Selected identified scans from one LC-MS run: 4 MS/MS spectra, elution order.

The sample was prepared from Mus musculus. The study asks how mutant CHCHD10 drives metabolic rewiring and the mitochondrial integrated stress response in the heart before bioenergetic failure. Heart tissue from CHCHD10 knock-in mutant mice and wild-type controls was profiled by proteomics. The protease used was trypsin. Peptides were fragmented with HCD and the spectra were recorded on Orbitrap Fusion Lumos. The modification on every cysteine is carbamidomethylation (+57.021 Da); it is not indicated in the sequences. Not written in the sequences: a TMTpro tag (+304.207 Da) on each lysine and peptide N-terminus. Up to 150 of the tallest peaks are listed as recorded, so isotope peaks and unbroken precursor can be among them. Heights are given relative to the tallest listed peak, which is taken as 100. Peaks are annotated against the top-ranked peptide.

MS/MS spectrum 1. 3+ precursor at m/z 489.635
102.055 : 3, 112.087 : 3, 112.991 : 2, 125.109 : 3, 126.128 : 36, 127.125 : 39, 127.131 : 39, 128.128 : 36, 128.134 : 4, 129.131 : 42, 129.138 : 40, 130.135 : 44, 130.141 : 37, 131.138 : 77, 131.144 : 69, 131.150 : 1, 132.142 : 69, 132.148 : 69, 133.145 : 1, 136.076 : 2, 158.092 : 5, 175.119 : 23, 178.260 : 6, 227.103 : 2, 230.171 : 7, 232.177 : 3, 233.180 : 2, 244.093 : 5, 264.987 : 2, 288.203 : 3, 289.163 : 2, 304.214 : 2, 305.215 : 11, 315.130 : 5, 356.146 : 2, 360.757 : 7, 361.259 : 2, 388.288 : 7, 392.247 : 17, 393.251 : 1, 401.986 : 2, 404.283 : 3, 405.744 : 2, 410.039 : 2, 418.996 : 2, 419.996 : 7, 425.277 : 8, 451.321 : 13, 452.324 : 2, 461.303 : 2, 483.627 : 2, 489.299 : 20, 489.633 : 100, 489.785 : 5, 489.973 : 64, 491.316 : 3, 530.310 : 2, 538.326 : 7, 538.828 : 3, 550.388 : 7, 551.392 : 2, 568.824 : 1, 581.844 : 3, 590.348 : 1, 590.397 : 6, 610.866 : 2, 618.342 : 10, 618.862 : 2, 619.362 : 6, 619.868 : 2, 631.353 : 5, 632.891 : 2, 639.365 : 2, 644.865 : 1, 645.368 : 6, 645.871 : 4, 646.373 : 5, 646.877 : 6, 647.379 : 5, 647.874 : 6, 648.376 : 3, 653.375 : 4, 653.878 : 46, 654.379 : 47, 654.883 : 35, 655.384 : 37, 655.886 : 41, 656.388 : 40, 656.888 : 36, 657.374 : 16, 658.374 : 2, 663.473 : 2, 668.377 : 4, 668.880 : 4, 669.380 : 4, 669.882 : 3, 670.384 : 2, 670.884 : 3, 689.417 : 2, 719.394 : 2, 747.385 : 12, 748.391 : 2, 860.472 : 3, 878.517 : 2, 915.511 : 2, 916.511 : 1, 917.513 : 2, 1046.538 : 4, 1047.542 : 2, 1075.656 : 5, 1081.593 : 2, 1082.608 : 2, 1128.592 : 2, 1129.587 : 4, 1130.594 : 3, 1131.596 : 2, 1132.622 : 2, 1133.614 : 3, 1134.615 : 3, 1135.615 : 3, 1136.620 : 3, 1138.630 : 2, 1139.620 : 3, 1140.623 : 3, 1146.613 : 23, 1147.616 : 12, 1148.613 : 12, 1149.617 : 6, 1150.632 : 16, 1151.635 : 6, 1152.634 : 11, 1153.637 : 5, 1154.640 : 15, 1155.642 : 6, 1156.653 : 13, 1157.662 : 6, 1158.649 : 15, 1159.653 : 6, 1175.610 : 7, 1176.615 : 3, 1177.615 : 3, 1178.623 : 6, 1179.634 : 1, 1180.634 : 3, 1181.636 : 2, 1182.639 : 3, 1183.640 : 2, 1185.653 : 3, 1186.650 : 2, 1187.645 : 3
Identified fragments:
immonium E 102.055
immonium R-17 112.087
reporter ion 126.128
reporter ion 127.125
reporter ion 127.131
reporter ion 128.128
reporter ion 128.134
reporter ion 129.131
reporter ion 129.138
reporter ion 130.135
reporter ion 130.141
reporter ion 131.138
reporter ion 131.144
reporter ion 131.150
reporter ion 132.142
reporter ion 132.148
reporter ion 133.145
y1-17 158.092
y1 175.119
y2(2+) 304.214
intact tag 305.215
int(PEE) 356.146
y3(2+) 360.757
y3(2+) iso1 361.259
b1 392.247
b1 iso1 393.251
y4(2+) 425.277
a2 461.303
parent-18(3+) 483.627
parent(3+) 489.633
y6(2+) 538.326
y6(2+) iso1 538.828
a3 590.348
y2-17 590.397
b3 618.342
a4 719.394
b4 747.385
b4 iso1 748.391
b5 860.472
Candidates, best first:
1. SPEEIKR (very likely, 95%)
Bonds covered: 5 of 6
Species: Mus musculus
Precursor neutral mass: 1465.883 Da

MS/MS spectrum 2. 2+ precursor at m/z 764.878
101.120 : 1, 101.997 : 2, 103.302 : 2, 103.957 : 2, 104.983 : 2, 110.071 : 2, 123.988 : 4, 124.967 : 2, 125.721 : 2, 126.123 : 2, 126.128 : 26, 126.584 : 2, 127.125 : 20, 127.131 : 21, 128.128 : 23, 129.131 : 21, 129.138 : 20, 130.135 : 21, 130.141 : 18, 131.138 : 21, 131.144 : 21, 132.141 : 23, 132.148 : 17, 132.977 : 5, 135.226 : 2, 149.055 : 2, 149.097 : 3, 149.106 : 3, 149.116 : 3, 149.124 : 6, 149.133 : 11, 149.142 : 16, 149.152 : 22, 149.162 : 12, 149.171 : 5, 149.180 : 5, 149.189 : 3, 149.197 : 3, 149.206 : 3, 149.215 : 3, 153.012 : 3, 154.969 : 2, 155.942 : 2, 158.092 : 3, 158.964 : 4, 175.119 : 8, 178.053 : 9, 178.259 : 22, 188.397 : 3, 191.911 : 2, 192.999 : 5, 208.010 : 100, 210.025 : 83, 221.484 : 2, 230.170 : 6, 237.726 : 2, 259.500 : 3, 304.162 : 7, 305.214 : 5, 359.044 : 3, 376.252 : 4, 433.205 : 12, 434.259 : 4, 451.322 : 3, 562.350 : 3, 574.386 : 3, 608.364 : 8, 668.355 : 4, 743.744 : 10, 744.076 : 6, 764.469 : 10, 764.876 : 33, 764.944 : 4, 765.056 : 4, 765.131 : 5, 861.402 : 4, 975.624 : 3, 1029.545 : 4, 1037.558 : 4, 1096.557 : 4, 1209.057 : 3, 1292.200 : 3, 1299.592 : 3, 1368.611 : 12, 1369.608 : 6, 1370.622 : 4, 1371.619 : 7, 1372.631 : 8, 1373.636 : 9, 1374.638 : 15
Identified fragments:
reporter ion 126.123
reporter ion 126.128
reporter ion 127.125
reporter ion 127.131
reporter ion 128.128
reporter ion 129.131
reporter ion 129.138
reporter ion 130.135
reporter ion 130.141
reporter ion 131.138
reporter ion 131.144
reporter ion 132.141
reporter ion 132.148
y1-17 158.092
y1 175.119
y2 304.162
intact tag 305.214
b1 376.252
y3 433.205
b3 668.355
parent(2+) 764.876
y7 861.402
b7 1096.557
Candidates, best first:
1. AYEEIADEER (very likely, 90%)
Bonds covered: 5 of 9
Species: Mus musculus
Precursor neutral mass: 1527.741 Da

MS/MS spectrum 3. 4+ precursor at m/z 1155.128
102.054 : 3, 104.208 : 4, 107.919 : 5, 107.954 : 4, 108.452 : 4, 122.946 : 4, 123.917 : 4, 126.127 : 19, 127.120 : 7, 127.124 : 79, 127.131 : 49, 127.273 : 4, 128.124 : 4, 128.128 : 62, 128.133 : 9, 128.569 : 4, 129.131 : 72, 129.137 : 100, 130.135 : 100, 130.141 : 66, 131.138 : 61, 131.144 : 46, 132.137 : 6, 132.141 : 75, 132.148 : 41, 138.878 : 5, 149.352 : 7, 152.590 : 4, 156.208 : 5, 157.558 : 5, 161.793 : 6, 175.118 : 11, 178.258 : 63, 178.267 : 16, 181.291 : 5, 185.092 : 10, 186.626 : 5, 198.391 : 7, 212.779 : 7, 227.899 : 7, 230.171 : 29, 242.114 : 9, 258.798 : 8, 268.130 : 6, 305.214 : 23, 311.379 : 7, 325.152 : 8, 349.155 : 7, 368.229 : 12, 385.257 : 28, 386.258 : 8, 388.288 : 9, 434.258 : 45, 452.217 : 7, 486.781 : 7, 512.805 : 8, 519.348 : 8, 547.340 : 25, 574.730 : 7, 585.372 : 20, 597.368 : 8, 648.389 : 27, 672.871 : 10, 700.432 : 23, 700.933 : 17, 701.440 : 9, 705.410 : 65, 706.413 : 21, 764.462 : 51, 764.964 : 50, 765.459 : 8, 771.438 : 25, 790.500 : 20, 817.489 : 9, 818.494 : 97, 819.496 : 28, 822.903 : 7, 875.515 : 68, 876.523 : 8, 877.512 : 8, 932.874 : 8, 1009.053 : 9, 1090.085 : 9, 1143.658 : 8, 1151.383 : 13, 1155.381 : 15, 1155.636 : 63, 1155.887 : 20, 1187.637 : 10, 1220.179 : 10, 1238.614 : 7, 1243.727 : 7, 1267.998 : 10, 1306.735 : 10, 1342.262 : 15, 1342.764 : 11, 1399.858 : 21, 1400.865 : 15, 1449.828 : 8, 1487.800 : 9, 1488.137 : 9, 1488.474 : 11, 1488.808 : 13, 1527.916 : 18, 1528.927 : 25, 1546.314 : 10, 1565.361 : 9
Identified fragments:
immonium E 102.054
reporter ion 126.127
reporter ion 127.120
reporter ion 127.124
reporter ion 127.131
reporter ion 128.124
reporter ion 128.128
reporter ion 128.133
reporter ion 129.131
reporter ion 129.137
reporter ion 130.135
reporter ion 130.141
reporter ion 131.138
reporter ion 131.144
reporter ion 132.137
reporter ion 132.141
reporter ion 132.148
y1 175.118
int(PS) 185.092
int(GPS) 242.114
intact tag 305.214
y3-17 368.229
y3 385.257
y3 iso1 386.258
b1 434.258
a2 519.348
b2 547.340
y5 585.372
b3 648.389
y10(2+) 700.432
y10(2+) iso1 700.933
y10(2+) iso2 701.440
b4 705.410
b4 iso1 706.413
y12(2+) 764.462
y12(2+) iso1 764.964
y12(2+) iso2 765.459
y7 771.438
a5 790.500
b5 818.494
b5 iso1 819.496
b6 875.515
b6 iso1 876.523
y17(2+) 1090.085
b18(2+) 1220.179
y10 1399.858
y10 iso1 1400.865
y12 1527.916
y12 iso1 1528.927
Candidates, best first:
1. EITGIGPSTTTETETIAKYEIMDGAPVKGESIPIR (very likely, 90%)
Bonds covered: 13 of 34
Species: Mus musculus
Precursor neutral mass: 4616.483 Da

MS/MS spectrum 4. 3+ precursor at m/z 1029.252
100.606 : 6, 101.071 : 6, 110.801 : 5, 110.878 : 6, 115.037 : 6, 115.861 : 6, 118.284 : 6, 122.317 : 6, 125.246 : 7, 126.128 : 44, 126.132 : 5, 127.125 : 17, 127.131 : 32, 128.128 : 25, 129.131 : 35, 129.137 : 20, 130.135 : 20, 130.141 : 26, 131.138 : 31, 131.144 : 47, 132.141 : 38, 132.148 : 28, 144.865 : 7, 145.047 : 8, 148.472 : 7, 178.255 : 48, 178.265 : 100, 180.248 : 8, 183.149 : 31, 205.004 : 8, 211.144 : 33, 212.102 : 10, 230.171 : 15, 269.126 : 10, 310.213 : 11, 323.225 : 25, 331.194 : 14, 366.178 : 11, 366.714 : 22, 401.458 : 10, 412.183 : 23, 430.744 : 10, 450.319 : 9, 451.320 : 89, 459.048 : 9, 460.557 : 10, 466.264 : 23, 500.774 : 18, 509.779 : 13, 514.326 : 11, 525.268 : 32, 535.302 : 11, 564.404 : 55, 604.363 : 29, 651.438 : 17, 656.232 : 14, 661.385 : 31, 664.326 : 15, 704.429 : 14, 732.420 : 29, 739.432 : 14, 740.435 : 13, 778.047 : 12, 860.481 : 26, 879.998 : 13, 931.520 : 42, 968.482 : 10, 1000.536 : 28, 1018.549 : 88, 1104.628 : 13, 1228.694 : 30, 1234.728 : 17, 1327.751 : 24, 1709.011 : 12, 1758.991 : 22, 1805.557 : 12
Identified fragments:
immonium Q 101.071
reporter ion 126.128
reporter ion 126.132
reporter ion 127.125
reporter ion 127.131
reporter ion 128.128
reporter ion 129.131
reporter ion 129.137
reporter ion 130.135
reporter ion 130.141
reporter ion 131.138
reporter ion 131.144
reporter ion 132.141
reporter ion 132.148
int(PL-28) 183.149
int(PL) 211.144
int(PLV) 310.213
int(PGAGE) 412.183
y1 451.320
int(PGAGEI) 525.268
y2 564.404
b3 604.363
b4 661.385
a5 704.429
b5 732.420
b6 860.481
y14(2+) 879.998
b7 931.520
b8-18 1000.536
b8 1018.549
y7-17 1104.628
b10 1228.694
y8 1234.728
b11 1327.751
y14 1758.991
Candidates, best first:
1. GIEGAQASPLVPGAGEIINTDNIIK (very likely, 90%)
Bonds covered: 11 of 24
Species: Mus musculus
Precursor neutral mass: 3084.734 Da